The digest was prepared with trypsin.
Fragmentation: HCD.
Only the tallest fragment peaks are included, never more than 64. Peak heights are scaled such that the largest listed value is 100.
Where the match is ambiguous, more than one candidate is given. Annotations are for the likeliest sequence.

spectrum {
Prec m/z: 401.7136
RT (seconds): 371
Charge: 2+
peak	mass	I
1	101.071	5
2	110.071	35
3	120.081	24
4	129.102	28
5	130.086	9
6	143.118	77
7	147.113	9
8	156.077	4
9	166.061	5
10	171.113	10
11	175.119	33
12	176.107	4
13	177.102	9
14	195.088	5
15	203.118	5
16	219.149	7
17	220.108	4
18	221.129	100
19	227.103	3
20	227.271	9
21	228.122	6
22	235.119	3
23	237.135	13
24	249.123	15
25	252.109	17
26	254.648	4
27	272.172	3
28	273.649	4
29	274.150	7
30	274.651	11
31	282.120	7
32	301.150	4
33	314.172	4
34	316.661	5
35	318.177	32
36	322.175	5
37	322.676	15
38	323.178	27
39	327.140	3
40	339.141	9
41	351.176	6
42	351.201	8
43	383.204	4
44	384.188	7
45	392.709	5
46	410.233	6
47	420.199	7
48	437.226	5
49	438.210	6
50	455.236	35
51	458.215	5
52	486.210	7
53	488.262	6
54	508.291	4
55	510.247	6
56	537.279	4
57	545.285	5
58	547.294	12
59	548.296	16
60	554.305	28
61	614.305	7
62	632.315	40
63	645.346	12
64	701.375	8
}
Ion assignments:
110.071 → H immonium
120.081 → F immonium
129.102 → y1-H2O
130.086 → y1-NH3
147.113 → y1
221.129 → a2
228.122 → y4++
249.123 → b2
301.150 → y3-NH3
318.177 → y3
351.176 → int. VHN
392.709 → precursor-H2O++
437.226 → y4-H2O
438.210 → y4-NH3
455.236 → y4
537.279 → y5-NH3
554.305 → y5
701.375 → y6
What it could be:
#1 TFVHNGK, high
Mods: none | Elemental formula: C36H55N11O10 | Theoretical neutral mass: 801.4133 Da | Cleavages seen: 5 of 6 | Precursor neutral mass: 801.413 Da